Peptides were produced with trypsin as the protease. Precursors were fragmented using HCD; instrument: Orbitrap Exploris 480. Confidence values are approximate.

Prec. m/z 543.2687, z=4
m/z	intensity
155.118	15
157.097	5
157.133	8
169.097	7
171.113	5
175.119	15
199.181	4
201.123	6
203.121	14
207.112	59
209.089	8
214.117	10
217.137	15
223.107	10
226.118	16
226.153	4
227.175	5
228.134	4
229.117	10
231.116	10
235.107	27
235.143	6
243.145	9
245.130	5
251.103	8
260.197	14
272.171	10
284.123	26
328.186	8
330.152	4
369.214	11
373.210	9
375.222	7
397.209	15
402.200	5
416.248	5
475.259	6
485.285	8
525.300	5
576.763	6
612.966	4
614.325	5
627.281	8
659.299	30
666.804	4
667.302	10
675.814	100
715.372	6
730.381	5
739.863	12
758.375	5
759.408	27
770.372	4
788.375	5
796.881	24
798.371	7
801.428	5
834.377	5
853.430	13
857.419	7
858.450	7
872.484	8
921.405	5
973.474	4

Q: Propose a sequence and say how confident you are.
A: AYVMLNKPTGYEC[+57.0215]SQRPR
Reliability: high

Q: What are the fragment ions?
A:
* 675.81 = y11^2
* 207.11 = a2
* 235.11 = b2
* 796.88 = y13^2
* 175.12 = y1
* 217.14 = ML-28 internal
* 203.12 = VM-28 internal
* 853.43 = y14^2
* 739.86 = y12^2
* 231.12 = VM internal
* 667.30 = y11-17^2
* 272.17 = y2
* 243.15 = NK internal
* 627.28 = y10^2
* 576.76 = y9^2
* 245.13 = ML internal
* 402.20 = y6^2
* 788.38 = y13-17^2
* 612.97 = y15^3
* 666.80 = y11-18^2
* 226.15 = KP internal
* 228.13 = LN internal

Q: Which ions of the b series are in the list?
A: b2.

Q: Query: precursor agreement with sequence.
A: The computed m/z is 543.2688; the error is therefore -0.1 ppm.

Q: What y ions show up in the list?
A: y1, y2, y6, y9, y10, y11, y12, y13, y14 and y15.

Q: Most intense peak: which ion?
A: For m/z 675.814, the assignment is y11^2: the last 11 residues (PTGYECSQRPR), charge 2+.